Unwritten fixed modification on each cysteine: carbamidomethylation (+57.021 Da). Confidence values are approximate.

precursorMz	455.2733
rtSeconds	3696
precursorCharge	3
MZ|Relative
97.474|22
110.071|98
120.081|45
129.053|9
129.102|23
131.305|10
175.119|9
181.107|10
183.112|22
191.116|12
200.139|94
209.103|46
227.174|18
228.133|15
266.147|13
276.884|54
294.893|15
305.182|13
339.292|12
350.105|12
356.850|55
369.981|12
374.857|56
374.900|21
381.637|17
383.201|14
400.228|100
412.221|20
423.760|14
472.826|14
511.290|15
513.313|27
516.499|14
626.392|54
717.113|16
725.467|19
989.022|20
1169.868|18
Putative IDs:
* NLPSVQVIIPQR (high)
Monoisotopic mass: 1362.7983 Da
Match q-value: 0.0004
Measured neutral mass: 1362.798 Da
Peak labels:
mz,ion
175.119,y1
200.139,a2
228.133,b2
383.201,y3-NH3
400.228,y3
412.221,b4
511.290,b5
513.313,y4
626.392,y5
725.467,y6

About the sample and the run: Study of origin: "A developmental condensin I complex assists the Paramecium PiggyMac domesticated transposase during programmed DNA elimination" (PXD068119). Sample species: Paramecium tetraurelia. Proteins were subjected to digestion with trypsin. MS instrument: timsTOF Pro 2.